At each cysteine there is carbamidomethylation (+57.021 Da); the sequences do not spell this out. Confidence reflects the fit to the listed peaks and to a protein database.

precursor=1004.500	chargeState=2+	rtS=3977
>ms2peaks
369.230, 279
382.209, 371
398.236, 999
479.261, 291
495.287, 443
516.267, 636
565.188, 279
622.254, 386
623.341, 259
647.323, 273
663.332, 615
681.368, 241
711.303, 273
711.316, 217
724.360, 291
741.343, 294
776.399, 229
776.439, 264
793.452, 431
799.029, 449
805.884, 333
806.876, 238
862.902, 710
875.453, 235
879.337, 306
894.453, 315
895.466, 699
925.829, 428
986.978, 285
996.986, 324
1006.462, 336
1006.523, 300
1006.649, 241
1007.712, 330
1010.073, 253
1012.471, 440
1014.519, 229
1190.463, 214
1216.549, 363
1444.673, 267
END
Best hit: LGINPANIGFSTLTMESDK
Confidence in the match: 0.50
Alternatives: none close
Measured neutral mass: 2006.985 Da
Interpreted peaks:
| m/z | ion |
|---|---|
| 398.24 | b4 |
| 495.29 | b5 |
| 663.33 | b7-NH3 |
| 793.45 | b8 |
| 805.88 | y15^2+ |
| 862.90 | y16^2+ |

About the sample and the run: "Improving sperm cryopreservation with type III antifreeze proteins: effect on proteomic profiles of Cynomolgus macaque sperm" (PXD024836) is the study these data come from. Sample conditions: organism: Macaca fascicularis; material: sperm. Cleavage enzyme: trypsin. The instrument used was timsTOF Pro.